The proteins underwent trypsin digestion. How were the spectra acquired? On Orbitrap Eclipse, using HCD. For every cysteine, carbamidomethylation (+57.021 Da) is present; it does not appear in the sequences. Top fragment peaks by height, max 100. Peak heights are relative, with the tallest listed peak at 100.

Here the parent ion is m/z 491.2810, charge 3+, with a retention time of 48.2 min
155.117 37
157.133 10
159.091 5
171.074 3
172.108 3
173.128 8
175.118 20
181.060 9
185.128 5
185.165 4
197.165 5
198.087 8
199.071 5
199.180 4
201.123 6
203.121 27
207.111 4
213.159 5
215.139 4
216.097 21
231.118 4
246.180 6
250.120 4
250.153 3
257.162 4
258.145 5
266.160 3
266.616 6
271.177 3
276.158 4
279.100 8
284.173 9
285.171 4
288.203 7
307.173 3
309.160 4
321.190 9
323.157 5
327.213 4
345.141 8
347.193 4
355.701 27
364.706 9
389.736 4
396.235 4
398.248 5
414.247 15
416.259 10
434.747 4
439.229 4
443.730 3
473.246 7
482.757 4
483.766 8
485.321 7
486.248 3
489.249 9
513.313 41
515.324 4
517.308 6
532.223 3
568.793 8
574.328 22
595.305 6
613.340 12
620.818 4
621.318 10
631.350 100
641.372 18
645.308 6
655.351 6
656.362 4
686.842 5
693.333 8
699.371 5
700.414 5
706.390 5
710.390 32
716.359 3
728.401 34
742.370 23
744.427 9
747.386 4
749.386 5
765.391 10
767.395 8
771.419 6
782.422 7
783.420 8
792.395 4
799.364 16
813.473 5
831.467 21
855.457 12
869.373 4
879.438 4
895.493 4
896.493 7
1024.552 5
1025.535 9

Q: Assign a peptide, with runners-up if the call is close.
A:
- RVASVQSLGGTGALR [confident, 99%]

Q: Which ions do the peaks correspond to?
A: int(AL-CO) at 157.133, int(SL-CO) at 173.128, y1 at 175.118, int(AL) at 185.128, int(QS-H2O) at 198.087, int(SL) at 201.123, int(QS) at 216.097, y5-H2O^2+ at 250.153, b5^2+ at 257.162, int(VAS) at 258.145, y2-NH3 at 271.177, y2 at 288.203, y7-H2O^2+ at 307.173, b6^2+ at 321.190, b3 at 327.213, b7-H2O^2+ at 355.701, b7^2+ at 364.706, b4-H2O at 396.235, y4-H2O at 398.248, b4 at 414.247, y4 at 416.259, a5 at 485.321, b5 at 513.313, y5 at 517.308, y6 at 574.328, y7-H2O at 613.340, y7 at 631.350, b6 at 641.372, b7-H2O at 710.390, b7 at 728.401, y8 at 744.427, y9 at 831.467